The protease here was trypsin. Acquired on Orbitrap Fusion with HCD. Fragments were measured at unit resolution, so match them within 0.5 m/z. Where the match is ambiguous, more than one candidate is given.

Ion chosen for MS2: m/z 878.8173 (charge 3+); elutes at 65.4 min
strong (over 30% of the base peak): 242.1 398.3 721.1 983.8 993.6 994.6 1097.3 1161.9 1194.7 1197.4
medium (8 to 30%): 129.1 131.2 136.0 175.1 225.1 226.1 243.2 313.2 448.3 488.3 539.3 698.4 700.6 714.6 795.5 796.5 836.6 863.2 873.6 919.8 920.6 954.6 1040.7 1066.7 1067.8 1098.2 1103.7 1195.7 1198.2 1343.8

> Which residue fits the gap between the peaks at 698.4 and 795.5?
A difference of 97.1 is observed; it matches proline (P), residue mass 97.1.

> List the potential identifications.
LQAENLQLRQPPGPVPTPPLPSER
Est. probability: 0.99

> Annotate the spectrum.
{"175.1": "y1", "488.3": "y4", "698.4": "y6", "795.5": "y7", "398.3": "y7^2", "993.6": "y9", "1343.8": "y13", "721.1": "y14^2", "863.2": "y16^2", "919.8": "y17^2", "983.8": "y18^2", "1097.3": "y20^2", "1161.9": "y21^2", "1197.4": "y22^2", "242.1": "b2", "313.2": "b3", "1066.7": "b9", "1194.7": "b10", "225.1": "b2-NH3", "539.3": "b5-NH3", "714.6": "b13-H2O^2", "796.5": "y7+i", "994.6": "y9+i", "1067.8": "b9+i", "1195.7": "b10+i"}